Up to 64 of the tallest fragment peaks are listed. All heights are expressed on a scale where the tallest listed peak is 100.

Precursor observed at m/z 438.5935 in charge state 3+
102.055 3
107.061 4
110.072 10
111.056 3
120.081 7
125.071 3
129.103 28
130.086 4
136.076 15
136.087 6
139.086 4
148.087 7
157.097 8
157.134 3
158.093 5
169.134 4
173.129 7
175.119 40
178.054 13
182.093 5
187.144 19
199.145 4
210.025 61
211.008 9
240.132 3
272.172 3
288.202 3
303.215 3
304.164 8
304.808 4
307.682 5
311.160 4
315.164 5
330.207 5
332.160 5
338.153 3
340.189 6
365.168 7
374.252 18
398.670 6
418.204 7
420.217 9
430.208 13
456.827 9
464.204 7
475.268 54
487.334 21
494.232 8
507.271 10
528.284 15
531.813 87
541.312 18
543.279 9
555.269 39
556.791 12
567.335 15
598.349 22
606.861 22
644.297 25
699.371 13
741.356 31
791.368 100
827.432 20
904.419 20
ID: TGDRLVGQIAKR [firm, 99%]
Calculated mass: 1312.7575 Da
Intensity explained: 20%
Cleavages seen: 8 of 11
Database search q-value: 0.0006
Observed mass: 1312.759 Da
Ion assignments: y_1 +R (175.119), y_2 +K (303.215), y_3 +A (374.252), y_4 +I (487.334), y_11++ (606.861), b_4 (430.208), b_5 +L (543.279), b_7 +VG (699.371), b_8 +Q (827.432), y_1-NH3 (158.093), y_11-NH3++ (598.349)

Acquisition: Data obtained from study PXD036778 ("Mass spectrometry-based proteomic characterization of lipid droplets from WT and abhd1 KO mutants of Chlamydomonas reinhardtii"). Biological source: Chlamydomonas reinhardtii. The sample: material: isolated lipid droplets; treatment: nitrogen starvation; genotype: abhd1-2 knockout. Peptides were generated by digestion with trypsin. For these measurements the instrument was Q Exactive HF.